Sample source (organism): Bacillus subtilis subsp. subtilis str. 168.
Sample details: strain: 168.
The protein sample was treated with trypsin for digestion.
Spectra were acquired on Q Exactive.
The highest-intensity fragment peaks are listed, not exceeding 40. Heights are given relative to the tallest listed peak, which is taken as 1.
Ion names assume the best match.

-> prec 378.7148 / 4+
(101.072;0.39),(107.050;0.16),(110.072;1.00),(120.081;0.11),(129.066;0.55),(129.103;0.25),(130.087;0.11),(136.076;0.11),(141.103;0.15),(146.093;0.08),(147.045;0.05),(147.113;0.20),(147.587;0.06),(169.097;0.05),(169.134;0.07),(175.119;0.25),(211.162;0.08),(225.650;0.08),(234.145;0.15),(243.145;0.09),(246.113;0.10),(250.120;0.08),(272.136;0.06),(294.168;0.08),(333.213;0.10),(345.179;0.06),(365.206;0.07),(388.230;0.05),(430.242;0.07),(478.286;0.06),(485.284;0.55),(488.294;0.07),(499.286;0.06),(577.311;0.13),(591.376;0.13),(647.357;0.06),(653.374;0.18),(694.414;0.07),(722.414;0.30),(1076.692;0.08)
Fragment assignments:
| m/z | ion |
|---|---|
| 175.119 | y1 +R |
| 388.230 | y3 +VN |
| 485.284 | y4 +P |
| 243.145 | y4++ |
| 653.374 | y6 +PA |
| 294.168 | b2 +RH |
| 147.587 | b2++ |
| 365.206 | b3 +A |
| 478.286 | b4 +I |
| 591.376 | b5 +I |
| 722.414 | b6 +M |
| 430.242 | b7++ +H |
| 272.136 | y2-NH3 |
| 141.103 | int(PA-CO) |
| 169.097 | int(PA) |
| 110.072 | imm. H |
Best hit: RHAIIMHPAPVNR (very high, 99%)
Mods: none | Elemental formula: C66H110N24O15S | Precursor mass error: -0.1 ppm | Intensity explained: 50% | Bonds covered: 9 of 12 | Source protein: Aspartate carbamoyltransferase catalytic subunit (pyrB, P05654) | Position in protein: 242-254 | Observed mass: 1510.830 Da | Residues the ladder does not order: R1-H2, P8-A9, V11-N12